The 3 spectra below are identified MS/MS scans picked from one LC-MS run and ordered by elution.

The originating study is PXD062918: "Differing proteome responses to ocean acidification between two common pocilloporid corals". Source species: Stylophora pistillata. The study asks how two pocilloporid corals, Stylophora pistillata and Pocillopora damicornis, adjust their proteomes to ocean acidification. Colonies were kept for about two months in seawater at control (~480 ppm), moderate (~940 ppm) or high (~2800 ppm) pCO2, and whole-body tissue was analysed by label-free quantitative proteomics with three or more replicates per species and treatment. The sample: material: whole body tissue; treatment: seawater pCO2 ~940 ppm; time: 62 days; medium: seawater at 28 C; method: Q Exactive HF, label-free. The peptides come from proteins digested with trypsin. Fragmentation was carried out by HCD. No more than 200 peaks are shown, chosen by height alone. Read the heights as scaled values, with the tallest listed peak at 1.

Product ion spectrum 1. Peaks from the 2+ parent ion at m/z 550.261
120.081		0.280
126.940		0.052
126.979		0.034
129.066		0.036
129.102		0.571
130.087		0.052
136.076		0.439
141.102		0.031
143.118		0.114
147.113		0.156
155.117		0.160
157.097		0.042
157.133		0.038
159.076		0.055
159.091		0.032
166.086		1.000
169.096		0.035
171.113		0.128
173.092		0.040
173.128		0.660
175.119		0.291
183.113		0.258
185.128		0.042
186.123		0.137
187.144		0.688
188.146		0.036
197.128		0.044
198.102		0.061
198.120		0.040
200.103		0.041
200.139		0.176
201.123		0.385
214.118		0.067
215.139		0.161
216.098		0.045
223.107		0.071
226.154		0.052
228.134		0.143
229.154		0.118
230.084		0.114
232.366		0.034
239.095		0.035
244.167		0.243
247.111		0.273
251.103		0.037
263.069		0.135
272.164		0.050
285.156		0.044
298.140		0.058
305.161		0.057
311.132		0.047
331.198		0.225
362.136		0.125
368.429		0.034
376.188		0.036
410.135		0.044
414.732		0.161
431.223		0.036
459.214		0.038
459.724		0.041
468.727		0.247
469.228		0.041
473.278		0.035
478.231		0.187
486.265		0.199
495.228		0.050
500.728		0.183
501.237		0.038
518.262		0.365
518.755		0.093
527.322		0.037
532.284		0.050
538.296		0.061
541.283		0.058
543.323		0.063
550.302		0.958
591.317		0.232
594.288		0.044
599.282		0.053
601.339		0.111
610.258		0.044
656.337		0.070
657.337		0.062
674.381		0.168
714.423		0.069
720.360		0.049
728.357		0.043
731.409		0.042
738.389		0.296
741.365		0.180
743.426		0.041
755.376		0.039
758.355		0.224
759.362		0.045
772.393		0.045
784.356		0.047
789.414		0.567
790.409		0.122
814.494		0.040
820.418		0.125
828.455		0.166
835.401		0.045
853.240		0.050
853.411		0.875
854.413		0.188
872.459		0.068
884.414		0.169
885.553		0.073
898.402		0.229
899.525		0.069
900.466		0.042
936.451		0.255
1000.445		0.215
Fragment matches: 147.11 = y(1) +K, 244.17 = y(2) +P, 331.20 = y(3) +S, 478.23 = y(4) +M[Oxidation], 591.32 = y(5) +L, 738.39 = y(6) +F, 853.41 = y(7) +D, 1000.45 = y(8) +M[Oxidation], 500.73 = y(8)²⁺, 247.11 = b(2) +VM[Oxidation], 362.14 = b(3) +D, 129.10 = y(1)-H2O, 130.09 = y(1)-NH3, 226.15 = y(2)-H2O, 527.32 = y(5)-CH4SO, 789.41 = y(7)-CH4SO, 835.40 = y(7)-H2O, 936.45 = y(8)-CH4SO, 468.73 = y(8)-CH4SO²⁺, 183.11 = b(2)-CH4SO, 298.14 = b(3)-CH4SO, 518.26 = precursor-CH4SO²⁺, 376.19 = DFL internal, 410.14 = M[Oxidation]DF internal, 495.23 = FLM[Oxidation]S internal, 120.08 = imm. F, 469.23 = y(8)-CH4SO²⁺ M+1, 854.41 = y(7) M+1
Leading candidate: VM[Oxidation]DFLM[Oxidation]SPK 99%
Calculated mass: 1098.5090 Da

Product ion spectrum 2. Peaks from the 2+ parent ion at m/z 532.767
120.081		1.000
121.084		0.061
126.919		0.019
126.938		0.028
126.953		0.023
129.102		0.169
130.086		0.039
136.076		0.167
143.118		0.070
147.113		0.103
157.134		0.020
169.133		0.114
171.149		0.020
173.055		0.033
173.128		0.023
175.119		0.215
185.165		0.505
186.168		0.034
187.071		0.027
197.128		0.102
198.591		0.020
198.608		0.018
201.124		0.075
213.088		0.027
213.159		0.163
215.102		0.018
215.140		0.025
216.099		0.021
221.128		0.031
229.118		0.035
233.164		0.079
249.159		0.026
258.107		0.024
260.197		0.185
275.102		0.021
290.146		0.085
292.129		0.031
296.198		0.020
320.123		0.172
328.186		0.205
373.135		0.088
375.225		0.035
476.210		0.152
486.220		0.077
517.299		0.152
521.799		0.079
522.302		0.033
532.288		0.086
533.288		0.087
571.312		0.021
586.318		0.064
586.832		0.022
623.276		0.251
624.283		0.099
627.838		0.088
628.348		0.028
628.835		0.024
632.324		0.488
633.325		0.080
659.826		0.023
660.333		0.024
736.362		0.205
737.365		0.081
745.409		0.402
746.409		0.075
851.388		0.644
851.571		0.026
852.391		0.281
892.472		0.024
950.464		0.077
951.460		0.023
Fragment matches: 147.11 = y(1) +K, 260.20 = y(2) +L, 375.23 = y(3) +D, 517.30 = y(5) +AA, 632.32 = y(6) +D, 745.41 = y(7) +I, 892.47 = y(8) +F, 173.06 = b(2) +DG, 320.12 = b(3) +F, 129.10 = y(1)-H2O, 130.09 = y(1)-NH3, 292.13 = a(3), 258.11 = DAA internal, 373.14 = DAAD internal, 120.08 = imm. F, 121.08 = imm. F M+1, 633.33 = y(6) M+1, 746.41 = y(7) M+1
Leading candidate: DGFIDAADLK 99%
Calculated mass: 1063.5186 Da

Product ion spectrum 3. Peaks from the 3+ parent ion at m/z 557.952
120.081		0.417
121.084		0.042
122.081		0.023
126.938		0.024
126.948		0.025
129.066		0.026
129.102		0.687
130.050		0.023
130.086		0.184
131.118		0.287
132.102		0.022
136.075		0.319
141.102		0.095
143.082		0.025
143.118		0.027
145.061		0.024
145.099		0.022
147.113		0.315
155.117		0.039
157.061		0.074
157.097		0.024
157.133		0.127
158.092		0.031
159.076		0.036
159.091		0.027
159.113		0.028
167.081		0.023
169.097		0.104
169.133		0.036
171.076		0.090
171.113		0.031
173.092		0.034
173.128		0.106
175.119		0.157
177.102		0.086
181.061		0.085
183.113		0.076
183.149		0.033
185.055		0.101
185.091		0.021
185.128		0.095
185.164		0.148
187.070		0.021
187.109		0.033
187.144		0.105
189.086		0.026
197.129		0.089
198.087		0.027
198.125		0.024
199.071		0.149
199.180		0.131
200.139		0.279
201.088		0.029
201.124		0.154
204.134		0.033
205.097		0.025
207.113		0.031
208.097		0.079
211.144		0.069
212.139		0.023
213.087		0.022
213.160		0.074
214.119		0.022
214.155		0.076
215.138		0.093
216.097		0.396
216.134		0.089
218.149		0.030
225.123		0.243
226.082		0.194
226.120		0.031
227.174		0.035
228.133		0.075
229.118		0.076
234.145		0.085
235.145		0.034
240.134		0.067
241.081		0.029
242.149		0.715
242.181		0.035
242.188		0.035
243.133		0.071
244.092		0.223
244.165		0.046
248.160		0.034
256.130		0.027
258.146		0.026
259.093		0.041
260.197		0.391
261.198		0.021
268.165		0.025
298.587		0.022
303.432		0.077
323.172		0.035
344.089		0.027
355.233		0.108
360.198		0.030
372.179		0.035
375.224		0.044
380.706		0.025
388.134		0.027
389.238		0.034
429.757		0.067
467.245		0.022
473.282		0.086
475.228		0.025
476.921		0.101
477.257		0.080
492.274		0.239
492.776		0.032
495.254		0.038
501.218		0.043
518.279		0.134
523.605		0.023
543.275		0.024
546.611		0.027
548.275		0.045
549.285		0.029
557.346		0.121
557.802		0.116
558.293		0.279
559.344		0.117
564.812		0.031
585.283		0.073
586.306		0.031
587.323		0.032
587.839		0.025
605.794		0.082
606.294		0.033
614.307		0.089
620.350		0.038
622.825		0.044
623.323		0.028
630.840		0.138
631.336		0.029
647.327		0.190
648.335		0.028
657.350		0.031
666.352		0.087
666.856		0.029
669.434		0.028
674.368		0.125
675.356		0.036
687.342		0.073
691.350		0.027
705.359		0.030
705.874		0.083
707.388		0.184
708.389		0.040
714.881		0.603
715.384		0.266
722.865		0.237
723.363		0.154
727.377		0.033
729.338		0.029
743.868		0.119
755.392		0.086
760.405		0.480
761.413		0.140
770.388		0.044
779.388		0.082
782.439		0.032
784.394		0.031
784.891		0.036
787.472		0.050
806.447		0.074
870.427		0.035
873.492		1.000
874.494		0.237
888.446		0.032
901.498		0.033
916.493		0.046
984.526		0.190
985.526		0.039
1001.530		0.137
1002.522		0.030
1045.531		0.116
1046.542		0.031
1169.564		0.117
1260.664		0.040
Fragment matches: 147.11 = y(1) +K, 260.20 = y(2) +L, 375.22 = y(3) +D, 674.37 = y(6) +DAL, 916.49 = y(8) +EL, 1045.53 = y(9) +E, 587.32 = y(10)²⁺ +K, 1260.66 = y(11) +S, 630.84 = y(11)²⁺, 666.35 = y(12)²⁺ +A, 714.88 = y(13)²⁺ +P, 476.92 = y(13)³⁺, 244.09 = b(2) +NE, 129.10 = y(1)-H2O, 130.09 = y(1)-NH3, 657.35 = y(6)-NH3, 705.87 = y(13)-H2O²⁺, 770.39 = y(14)-H2O²⁺, 226.08 = b(2)-H2O, 216.10 = a(2), 256.13 = PAS internal, 261.20 = y(2) M+1, 477.26 = y(13)³⁺ M+1, 631.34 = y(11)²⁺ M+1, 666.86 = y(12)²⁺ M+1, 715.38 = y(13)²⁺ M+1, 1046.54 = y(9) M+1
Leading candidate: NEPASKEELDALDLK 99%
Calculated mass: 1670.8363 Da